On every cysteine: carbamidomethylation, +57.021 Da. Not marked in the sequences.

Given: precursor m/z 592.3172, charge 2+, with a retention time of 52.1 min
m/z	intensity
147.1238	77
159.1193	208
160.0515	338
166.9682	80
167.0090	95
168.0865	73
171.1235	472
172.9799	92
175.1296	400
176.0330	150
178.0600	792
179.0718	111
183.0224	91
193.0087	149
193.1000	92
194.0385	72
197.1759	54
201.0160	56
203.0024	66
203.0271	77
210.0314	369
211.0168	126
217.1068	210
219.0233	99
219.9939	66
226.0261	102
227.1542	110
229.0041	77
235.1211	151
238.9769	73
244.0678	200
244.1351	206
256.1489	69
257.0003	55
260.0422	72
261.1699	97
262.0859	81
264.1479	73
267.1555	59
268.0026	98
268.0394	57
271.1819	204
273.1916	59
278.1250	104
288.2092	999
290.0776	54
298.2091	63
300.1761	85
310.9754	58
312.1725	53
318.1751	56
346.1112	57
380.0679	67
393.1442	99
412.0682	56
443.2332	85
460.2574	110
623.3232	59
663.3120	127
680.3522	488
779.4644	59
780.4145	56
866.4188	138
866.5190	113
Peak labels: 288.2092: y2, 680.3522: y6, 244.1351: int(SVG), 271.1819: y2-NH3, 866.4188: y8, 663.3120: y6-NH3, 460.2574: y4, 393.1442: int(GYGD), 300.1761: b3-H2O, 443.2332: y4-NH3, 623.3232: y5, 318.1751: b3, 312.1725: y5²⁺
Candidates: {"GIFSVGYGDLR": "99%"}
Precursor mass error: +13.9 ppm | Neutral mass: 1182.620 Da | Residues whose order the peaks leave open: G1-F3, S4-V5, G8-D9, L10-R11

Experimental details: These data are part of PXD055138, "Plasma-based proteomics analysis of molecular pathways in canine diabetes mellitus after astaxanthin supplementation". The biological source of the sample is Canis lupus familiaris. Sample details: material: blood plasma (pooled within group); health: diabetes mellitus; time: day 0; method: nano-LC C18, positive mode, Q-TOF compact, label-free. The protein sample was treated with trypsin for digestion.